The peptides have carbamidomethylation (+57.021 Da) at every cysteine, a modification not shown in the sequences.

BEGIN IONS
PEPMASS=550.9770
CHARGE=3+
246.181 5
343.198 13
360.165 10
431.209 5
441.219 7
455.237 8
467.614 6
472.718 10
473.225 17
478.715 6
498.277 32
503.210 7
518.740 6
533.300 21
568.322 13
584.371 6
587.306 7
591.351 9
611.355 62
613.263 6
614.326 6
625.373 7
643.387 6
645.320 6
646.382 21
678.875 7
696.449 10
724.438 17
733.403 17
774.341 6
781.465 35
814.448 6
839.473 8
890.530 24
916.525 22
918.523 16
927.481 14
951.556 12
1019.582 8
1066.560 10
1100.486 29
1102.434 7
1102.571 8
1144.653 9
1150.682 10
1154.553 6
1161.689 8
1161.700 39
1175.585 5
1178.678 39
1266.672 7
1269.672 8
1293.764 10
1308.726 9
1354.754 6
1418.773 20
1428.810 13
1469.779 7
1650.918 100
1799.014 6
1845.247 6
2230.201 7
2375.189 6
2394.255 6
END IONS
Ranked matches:
1. RVQNLLGHFLIHGF (prob. 99%)
Modifications: none
Calculated mass: 1649.9154 Da
Cleavages seen: 9 of 13
From protein: tRNA (34-2'-O)-methyltransferase regulator WDR6 (Wdr6, Q99ME2)
Location: 55-68
Observed mass: 1649.909 Da
Stretches of unproven order: R1-N4, G13-F14
Marked peaks: 360.165 y3, 733.403 y6, 927.481 y8, 498.277 b4, 611.355 b5, 724.438 b6, 781.465 b7, 918.523 b8, 533.300 b9++, 1178.678 b10, 646.382 b11++, 1428.810 b12, 455.237 y4-H2O, 696.449 a6, 890.530 a8, 1150.682 a10, 1650.918 precursor

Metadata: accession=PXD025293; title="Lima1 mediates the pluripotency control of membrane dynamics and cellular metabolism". Sample organism: Mus musculus. Sample conditions: treatment: proximity-dependent biotinylation of Lima1 interactors; extract: anti-biotin antibody enrichment of biotinylated peptides. For digestion, trypsin was used. MS used: timsTOF Pro. Processing: isotope clusters collapsed and converted to charge 1; other peaks left as measured.